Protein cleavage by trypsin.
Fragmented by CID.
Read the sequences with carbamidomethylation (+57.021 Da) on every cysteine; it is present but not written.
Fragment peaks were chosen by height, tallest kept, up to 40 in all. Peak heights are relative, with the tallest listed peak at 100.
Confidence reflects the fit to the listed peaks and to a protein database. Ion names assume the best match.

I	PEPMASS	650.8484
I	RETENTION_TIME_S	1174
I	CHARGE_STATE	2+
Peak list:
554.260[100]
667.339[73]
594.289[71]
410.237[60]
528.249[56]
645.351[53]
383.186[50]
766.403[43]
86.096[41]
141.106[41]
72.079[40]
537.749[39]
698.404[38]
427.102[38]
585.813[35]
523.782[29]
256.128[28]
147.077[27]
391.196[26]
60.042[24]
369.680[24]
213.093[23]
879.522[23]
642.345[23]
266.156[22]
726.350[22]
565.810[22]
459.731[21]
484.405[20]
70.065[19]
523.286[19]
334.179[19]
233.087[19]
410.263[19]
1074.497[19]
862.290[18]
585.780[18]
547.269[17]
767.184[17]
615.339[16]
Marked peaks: 523.286: y9^2; 615.339: y11^2 +PS; 256.128: b3 +APS; 642.345: parent-NH3^2; 70.065: imm P; 72.079: imm V; 86.096: imm L/I
Matches: {"APSPVLSTPEFR": 0.60}
Precursor neutral mass: 1299.682 Da